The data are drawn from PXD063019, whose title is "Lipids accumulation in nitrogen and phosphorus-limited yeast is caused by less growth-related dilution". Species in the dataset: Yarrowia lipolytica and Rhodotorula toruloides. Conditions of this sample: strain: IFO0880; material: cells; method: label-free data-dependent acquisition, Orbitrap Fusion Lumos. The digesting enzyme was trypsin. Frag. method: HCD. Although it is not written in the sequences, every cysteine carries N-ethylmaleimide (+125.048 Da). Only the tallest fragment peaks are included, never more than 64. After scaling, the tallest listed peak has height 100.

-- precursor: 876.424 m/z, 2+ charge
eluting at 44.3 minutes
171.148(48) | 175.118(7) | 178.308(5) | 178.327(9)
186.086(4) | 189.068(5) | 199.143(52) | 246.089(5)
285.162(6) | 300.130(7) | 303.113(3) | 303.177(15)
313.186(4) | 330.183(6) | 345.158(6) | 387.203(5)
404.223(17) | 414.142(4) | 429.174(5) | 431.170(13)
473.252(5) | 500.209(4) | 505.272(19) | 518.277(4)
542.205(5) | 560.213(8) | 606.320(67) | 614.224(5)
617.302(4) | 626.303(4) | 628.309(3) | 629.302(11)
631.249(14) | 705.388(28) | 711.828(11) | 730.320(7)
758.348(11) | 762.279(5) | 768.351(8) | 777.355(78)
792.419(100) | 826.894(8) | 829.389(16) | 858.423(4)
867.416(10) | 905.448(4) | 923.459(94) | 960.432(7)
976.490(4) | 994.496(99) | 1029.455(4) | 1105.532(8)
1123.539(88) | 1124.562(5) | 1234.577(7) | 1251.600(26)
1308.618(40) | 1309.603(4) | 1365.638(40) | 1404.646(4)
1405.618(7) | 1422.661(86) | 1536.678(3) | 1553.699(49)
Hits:
* VVMGGGQEAMSVTTTGAR - very strong
Mods: none | Molecular formula: C70H122N22O26S2 | Monoisotopic mass: 1750.8342 Da | Share of listed intensity explained: 90% | Cleavages seen: 16 of 17 | Observed mass: 1750.833 Da
Marked peaks: y1 175.118; y3 303.177; y4 404.223; y5 505.272; y6 606.320; y7 705.388; y8 792.419; y9 923.459; y10 994.496; y11 1123.539; y12 1251.600; y12²⁺ 626.303; y13 1308.618; y14 1365.638; y15 1422.661; y15²⁺ 711.828; y16 1553.699; y16²⁺ 777.355; y17²⁺ 826.894; b2 199.143; b3 330.183; b4 387.203; b7 629.302; b8 758.348; b9 829.389; b10 960.432; y9-H2O 905.448; y10-H2O 976.490; y11-H2O 1105.532; y12-NH3 1234.577; y12-H2O²⁺ 617.302; y15-H2O 1404.646; y16-NH3 1536.678; y16-H2O²⁺ 768.351; b11-H2O 1029.455; a2 171.148; p-H2O²⁺ 867.416; internal GQ 186.086; internal MG 189.068; internal MGG 246.089; internal GGGQ 300.130; internal MGGG 303.113; internal VMGG 345.158